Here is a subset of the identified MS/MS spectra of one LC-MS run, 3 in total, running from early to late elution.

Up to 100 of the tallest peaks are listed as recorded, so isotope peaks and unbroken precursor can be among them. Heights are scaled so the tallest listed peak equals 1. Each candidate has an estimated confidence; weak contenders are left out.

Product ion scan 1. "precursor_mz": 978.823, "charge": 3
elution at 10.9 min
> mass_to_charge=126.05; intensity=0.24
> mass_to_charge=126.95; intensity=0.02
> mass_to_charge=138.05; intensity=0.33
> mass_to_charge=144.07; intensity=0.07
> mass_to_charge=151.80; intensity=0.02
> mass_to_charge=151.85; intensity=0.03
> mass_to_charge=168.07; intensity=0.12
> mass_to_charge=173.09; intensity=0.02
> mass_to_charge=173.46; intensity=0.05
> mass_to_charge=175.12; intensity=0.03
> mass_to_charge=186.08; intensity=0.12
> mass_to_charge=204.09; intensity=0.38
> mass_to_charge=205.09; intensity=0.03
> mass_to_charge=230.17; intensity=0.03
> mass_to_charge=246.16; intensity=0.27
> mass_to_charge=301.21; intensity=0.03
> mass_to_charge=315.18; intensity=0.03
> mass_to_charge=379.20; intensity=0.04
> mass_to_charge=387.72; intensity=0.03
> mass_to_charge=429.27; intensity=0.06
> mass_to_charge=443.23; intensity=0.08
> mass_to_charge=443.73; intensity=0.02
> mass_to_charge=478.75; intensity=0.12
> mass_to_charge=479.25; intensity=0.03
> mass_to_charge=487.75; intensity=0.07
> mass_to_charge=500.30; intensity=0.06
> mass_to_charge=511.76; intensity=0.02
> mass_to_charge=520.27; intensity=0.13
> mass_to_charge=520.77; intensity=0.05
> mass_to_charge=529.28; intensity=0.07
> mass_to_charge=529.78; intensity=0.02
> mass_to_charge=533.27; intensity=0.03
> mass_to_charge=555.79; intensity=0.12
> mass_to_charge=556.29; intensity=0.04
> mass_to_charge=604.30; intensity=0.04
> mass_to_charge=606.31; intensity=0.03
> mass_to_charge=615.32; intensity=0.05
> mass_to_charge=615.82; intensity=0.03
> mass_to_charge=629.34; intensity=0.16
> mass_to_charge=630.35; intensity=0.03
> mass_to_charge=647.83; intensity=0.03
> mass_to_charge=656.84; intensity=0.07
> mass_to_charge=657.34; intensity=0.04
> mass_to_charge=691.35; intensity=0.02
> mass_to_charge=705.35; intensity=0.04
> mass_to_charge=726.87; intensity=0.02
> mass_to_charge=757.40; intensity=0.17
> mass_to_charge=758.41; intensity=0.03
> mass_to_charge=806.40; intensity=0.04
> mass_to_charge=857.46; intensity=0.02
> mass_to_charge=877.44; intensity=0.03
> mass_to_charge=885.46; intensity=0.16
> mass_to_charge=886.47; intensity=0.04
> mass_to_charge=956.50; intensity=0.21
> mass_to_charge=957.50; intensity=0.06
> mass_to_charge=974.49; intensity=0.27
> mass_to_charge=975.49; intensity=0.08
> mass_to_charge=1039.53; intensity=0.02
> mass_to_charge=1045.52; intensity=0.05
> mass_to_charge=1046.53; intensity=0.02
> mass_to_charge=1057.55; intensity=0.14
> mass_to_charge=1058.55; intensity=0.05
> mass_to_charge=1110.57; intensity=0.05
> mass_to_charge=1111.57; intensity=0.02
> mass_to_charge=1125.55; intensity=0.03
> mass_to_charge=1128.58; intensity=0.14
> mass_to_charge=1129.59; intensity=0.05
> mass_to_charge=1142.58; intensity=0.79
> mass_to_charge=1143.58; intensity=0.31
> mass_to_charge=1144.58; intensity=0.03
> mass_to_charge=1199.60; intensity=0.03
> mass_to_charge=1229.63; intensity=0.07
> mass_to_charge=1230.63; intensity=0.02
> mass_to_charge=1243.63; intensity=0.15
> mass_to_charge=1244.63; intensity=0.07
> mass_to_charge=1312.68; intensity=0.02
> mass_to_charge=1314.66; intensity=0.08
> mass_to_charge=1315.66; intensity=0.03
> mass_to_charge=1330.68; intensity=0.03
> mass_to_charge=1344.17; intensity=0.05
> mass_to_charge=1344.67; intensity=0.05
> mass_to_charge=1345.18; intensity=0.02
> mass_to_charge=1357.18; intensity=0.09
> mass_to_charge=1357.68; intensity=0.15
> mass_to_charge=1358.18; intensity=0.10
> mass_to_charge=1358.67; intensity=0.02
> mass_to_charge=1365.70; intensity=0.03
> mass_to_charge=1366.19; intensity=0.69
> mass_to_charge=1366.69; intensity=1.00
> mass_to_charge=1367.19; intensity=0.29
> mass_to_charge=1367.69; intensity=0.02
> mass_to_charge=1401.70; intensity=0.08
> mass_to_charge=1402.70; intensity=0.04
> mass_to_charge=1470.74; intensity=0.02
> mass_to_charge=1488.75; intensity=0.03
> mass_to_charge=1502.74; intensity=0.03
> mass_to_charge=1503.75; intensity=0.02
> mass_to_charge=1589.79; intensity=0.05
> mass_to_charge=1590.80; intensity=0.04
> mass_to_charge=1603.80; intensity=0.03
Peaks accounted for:
| m/z | ion |
|---|---|
| 1366.69 | Y0^2 M+1 |
| 1142.58 | y12 |
| 1366.19 | Y0^2 |
| 204.09 | oxonium HexNAc |
| 138.05 | oxonium HexNAc fragment |
| 1143.58 | y12 M+1 |
| 1367.19 | Y0^2 M+2 |
| 974.49 | y10 |
| 246.16 | y2 |
| 956.50 | b7 |
| 757.40 | b5 |
| 885.46 | b6 |
| 629.34 | b4 |
| 1243.63 | y13 |
| 1128.58 | b9 |
| 1057.55 | b8 |
| 168.07 | oxonium HexNAc-2H2O |
| 186.08 | oxonium HexNAc-H2O |
| 1314.66 | y14 |
| 1401.70 | y15 |
| 975.49 | y10 M+1 |
| 1229.63 | b10 |
| 144.07 | oxonium HexNAc fragment |
| 487.75 | y10^2 |
| 1244.63 | y13 M+1 |
| 500.30 | b3 |
| 957.50 | b7 M+1 |
| 429.27 | b2 |
| 1045.52 | y11 |
| 1589.79 | b14 |
| 1058.55 | b8 M+1 |
| 1129.59 | b9 M+1 |
| 1110.57 | b9-18 |
| 886.47 | b6 M+1 |
| 806.40 | y8 |
| 1402.70 | y15 M+1 |
| 705.35 | y7 |
| 604.30 | y6 |
| 1590.80 | b14 M+1 |
| 533.27 | y5 |
| 1502.74 | y16 |
| 1330.68 | b11 |
| 1144.58 | y12 M+2 |
| 1315.66 | y14 M+1 |
| 877.44 | y9 |
| 1488.75 | b13 |
| 175.12 | y1 |
| 758.41 | b5 M+1 |
| 205.09 | oxonium HexNAc M+1 |
| 1603.80 | y17 |
| 630.35 | b4 M+1 |
| 301.21 | b1 |
| 1125.55 | y12-17 |
| 230.17 | tag ion |
| 1039.53 | b8-18 |
| 1367.69 | Y0^2 M+3 |
| 1230.63 | b10 M+1 |
| 1312.68 | b11-18 |
| 1470.74 | b13-18 |
| 857.46 | a6 |
| 1503.75 | y16 M+1 |
| 1046.53 | y11 M+1 |
| 1111.57 | b9-18 M+1 |
| 173.09 | internal AT |
Sequence: [+229.1629]-AQAEQQATATTSATPAPATTATADAR, carrying O-linked sugar of composition HexNAc1 (+203.079 Da) at an undetermined site, fairly high, 90%
Measured neutral mass: 2933.447 Da

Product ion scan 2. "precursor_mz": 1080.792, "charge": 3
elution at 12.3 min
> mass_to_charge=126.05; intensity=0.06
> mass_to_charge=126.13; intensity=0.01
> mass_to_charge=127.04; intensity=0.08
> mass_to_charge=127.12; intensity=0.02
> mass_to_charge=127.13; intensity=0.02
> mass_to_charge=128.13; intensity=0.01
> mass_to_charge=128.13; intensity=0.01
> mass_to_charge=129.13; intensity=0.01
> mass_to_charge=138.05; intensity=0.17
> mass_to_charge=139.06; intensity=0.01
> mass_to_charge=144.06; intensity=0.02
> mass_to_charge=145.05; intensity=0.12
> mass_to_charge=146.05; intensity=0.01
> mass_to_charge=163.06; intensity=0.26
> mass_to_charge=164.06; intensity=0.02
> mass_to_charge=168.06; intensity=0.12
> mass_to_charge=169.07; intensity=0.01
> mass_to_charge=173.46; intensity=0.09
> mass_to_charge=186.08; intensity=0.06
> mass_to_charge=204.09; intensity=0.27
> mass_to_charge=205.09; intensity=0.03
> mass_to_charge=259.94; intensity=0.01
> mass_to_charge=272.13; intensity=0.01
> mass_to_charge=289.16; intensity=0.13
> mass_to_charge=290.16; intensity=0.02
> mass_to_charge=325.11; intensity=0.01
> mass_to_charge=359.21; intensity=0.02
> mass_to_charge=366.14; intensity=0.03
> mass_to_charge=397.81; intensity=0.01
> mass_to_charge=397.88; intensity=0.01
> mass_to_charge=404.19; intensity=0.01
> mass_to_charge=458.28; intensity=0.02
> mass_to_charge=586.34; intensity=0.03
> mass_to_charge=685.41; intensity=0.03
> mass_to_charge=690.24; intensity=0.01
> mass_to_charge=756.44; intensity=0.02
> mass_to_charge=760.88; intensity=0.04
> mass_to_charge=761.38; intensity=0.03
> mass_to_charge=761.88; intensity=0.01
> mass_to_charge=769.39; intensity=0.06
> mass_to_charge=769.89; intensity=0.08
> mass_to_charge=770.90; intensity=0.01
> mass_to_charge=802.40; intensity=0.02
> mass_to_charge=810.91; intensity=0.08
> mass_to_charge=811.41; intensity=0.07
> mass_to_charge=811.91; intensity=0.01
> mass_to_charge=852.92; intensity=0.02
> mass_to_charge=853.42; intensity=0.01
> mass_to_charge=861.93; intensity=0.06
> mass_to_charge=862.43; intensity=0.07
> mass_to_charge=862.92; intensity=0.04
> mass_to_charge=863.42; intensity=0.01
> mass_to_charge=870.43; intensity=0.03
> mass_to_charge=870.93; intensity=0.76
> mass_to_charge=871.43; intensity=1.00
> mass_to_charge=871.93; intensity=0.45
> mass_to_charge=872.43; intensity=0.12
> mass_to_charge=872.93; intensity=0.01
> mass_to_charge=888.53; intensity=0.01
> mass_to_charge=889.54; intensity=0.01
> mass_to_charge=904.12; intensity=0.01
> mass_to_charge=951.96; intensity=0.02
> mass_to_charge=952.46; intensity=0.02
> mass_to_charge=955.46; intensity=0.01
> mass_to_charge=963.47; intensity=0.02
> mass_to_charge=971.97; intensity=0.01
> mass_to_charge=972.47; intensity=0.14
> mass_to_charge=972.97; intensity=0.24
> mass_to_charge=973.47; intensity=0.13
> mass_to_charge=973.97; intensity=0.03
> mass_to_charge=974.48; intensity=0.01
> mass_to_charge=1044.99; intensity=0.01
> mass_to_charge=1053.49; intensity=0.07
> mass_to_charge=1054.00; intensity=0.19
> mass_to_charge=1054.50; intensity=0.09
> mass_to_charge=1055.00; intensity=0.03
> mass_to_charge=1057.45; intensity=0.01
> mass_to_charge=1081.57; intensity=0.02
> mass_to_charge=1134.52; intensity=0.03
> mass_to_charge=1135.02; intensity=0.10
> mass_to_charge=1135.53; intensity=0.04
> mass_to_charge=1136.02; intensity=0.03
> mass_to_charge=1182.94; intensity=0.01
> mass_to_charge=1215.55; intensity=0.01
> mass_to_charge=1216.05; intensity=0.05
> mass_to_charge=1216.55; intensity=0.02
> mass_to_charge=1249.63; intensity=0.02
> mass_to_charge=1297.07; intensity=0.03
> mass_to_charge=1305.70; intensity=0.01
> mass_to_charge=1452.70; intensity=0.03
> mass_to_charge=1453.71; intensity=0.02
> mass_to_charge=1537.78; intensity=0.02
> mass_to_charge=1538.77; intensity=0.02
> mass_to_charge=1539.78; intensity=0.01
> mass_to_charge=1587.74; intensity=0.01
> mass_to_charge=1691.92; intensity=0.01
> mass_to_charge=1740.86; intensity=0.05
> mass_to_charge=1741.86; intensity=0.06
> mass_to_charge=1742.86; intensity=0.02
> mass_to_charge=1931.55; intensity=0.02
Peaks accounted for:
| m/z | ion |
|---|---|
| 871.43 | Y1^2 M+1 |
| 870.93 | Y1^2 |
| 871.93 | Y1^2 M+2 |
| 204.09 | oxonium HexNAc |
| 972.97 | Y2^2 M+1 |
| 138.05 | oxonium HexNAc fragment |
| 972.47 | Y2^2 |
| 973.47 | Y2^2 M+2 |
| 289.16 | y2 |
| 168.06 | oxonium HexNAc-2H2O |
| 872.43 | Y1^2 M+3 |
| 769.89 | Y0^2 M+1 |
| 1053.49 | Y3^2 |
| 186.08 | oxonium HexNAc-H2O |
| 769.39 | Y0^2 |
| 1741.86 | Y1 M+1 |
| 1740.86 | Y1 |
| 586.34 | b3 |
| 366.14 | oxonium HexHexNAc |
| 685.41 | b4 |
| 973.97 | Y2^2 M+3 |
| 1134.52 | Y4^2 |
| 205.09 | oxonium HexNAc M+1 |
| 756.44 | b5 |
| 144.06 | oxonium HexNAc fragment |
| 458.28 | b2 |
| 359.21 | b1 |
| 1249.63 | b9 |
| 1742.86 | Y1 M+2 |
| 1537.78 | Y0 |
| 1538.77 | Y0 M+1 |
| 127.12 | reporter ion |
| 290.16 | y2 M+1 |
| 127.13 | reporter ion |
| 169.07 | oxonium HexNAc-2H2O M+1 |
| 128.13 | reporter ion |
| 129.13 | reporter ion |
| 272.13 | y2-17 |
| 128.13 | reporter ion |
| 1539.78 | Y0 M+2 |
| 139.06 | oxonium HexNAc fragment M+1 |
| 404.19 | y3 |
| 1215.55 | Y5^2 |
| 126.13 | reporter ion |
Sequence: [+229.1629]-EVQVAN[+1702.5813]YTDNR, fairly high, 90%
Theoretical neutral mass: 3239.3549 Da; Bonds covered: 7 of 10; Protein match: Phospholipid-transporting ATPase accessory subunit CDC50 (CDC50, G0SDN0); Measured neutral mass: 3239.354 Da; Order not fixed by the main ion series: N6-T8, N10-R11

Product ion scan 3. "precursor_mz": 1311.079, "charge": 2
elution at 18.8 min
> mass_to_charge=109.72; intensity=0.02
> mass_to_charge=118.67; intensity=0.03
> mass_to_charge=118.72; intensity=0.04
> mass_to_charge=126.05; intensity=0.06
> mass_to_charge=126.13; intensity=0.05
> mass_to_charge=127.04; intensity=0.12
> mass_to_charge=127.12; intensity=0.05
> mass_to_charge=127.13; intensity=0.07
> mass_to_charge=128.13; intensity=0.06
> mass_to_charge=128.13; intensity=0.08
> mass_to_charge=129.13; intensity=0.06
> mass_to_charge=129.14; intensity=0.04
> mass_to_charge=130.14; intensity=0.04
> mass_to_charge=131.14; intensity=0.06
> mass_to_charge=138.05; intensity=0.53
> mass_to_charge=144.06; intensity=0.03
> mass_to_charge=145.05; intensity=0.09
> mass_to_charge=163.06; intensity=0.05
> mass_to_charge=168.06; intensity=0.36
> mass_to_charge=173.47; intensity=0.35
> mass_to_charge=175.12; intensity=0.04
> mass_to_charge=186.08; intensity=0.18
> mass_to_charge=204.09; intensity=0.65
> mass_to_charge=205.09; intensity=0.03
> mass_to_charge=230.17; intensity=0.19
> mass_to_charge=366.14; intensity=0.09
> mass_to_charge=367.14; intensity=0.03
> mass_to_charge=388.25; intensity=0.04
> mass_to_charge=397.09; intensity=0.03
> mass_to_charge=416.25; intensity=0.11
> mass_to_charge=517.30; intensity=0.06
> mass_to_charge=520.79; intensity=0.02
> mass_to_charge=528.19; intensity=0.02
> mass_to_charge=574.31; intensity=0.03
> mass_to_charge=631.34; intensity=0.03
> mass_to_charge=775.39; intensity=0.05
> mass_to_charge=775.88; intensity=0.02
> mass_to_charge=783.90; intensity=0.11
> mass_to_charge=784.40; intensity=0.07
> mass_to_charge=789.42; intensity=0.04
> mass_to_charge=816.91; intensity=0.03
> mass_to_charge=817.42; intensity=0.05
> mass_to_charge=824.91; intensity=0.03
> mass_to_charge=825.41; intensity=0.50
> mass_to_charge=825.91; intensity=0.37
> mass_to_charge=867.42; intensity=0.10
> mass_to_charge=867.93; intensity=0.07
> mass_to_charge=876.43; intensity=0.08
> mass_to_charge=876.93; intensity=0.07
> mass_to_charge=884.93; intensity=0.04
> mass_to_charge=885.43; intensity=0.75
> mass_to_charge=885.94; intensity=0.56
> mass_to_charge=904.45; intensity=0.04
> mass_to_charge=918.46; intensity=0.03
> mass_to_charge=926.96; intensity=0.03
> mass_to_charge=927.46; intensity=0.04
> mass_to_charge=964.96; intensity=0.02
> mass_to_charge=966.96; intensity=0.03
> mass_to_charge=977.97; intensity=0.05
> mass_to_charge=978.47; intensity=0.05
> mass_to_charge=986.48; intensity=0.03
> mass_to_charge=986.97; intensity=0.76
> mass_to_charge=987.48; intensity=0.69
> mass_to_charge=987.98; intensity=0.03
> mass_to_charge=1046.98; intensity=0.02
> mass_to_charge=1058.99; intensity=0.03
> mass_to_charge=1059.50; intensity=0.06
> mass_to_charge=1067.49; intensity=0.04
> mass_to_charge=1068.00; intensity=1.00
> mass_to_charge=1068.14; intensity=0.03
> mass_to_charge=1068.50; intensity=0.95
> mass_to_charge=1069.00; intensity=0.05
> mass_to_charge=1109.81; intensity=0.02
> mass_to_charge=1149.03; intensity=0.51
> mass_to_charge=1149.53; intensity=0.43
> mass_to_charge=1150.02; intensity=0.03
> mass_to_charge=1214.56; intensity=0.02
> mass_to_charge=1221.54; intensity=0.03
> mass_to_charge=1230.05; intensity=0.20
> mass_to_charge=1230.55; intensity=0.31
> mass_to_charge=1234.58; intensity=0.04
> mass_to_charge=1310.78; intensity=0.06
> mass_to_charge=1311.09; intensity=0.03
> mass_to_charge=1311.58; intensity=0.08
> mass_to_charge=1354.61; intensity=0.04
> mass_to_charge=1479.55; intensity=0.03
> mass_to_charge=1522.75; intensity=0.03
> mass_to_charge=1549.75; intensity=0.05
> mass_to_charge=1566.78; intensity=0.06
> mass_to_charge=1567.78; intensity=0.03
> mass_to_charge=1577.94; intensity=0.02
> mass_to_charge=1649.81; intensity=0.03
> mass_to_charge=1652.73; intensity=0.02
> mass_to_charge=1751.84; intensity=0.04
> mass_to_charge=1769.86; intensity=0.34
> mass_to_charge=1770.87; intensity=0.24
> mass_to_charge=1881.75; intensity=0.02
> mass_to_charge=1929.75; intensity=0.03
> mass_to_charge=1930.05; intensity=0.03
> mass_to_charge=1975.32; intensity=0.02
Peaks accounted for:
| m/z | ion |
|---|---|
| 1068.00 | Y3^2 |
| 1068.50 | Y3^2 M+1 |
| 986.97 | Y2^2 |
| 885.43 | Y1^2 |
| 987.48 | Y2^2 M+1 |
| 204.09 | oxonium HexNAc |
| 885.94 | Y1^2 M+1 |
| 138.05 | oxonium HexNAc fragment |
| 1149.03 | Y4^2 |
| 1149.53 | Y4^2 M+1 |
| 168.06 | oxonium HexNAc-2H2O |
| 1769.86 | Y1 |
| 1230.55 | Y5^2 M+1 |
| 1770.87 | Y1 M+1 |
| 1230.05 | Y5^2 |
| 230.17 | tag ion |
| 186.08 | oxonium HexNAc-H2O |
| 416.25 | b1 |
| 783.90 | Y0^2 |
| 366.14 | oxonium HexHexNAc |
| 1311.58 | precursor^2 M+1 |
| 128.13 | reporter ion |
| 127.13 | reporter ion |
| 784.40 | Y0^2 M+1 |
| 128.13 | reporter ion |
| 517.30 | b2 |
| 129.13 | reporter ion |
| 1566.78 | Y0 |
| 131.14 | reporter ion |
| 127.12 | reporter ion |
| 126.13 | reporter ion |
| 1069.00 | Y3^2 M+2 |
| 817.42 | b5 |
| 130.14 | reporter ion |
| 789.42 | a5 |
| 904.45 | b6 |
| 388.25 | a1 |
| 175.12 | y1 |
| 129.14 | reporter ion |
| 367.14 | oxonium HexHexNAc M+1 |
| 1567.78 | Y0 M+1 |
| 144.06 | oxonium HexNAc fragment |
| 1150.02 | Y4^2 M+2 |
| 1311.09 | precursor^2 |
| 574.31 | b3 |
| 205.09 | oxonium HexNAc M+1 |
| 987.98 | Y2^2 M+2 |
| 631.34 | b4 |
| 528.19 | oxonium Hex2HexNAc |
Sequence: [+229.1629]-WTGGWSATN[+1054.3700]TTR, fairly high, 90%
Theoretical neutral mass: 2620.1490 Da; Bonds covered: 7 of 11; Protein match: Serine-type peptidase-like protein (CTHT_0045610, G0S9E9); Measured neutral mass: 2620.143 Da; Order not fixed by the main ion series: A7-T11

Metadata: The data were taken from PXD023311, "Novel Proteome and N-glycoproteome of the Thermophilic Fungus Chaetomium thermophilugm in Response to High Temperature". Material from Thermochaetoides thermophila was analysed. Sample conditions: strain: CGMCC 3.17990; material: mycelium; medium: CCM medium; time: 3 days growth; temperature: 30, 50 and 55 °C mixed in one TMT set; fraction: 6. Digested with trypsin. Acquisition details: instrument Q Exactive Plus, fragmentation HCD.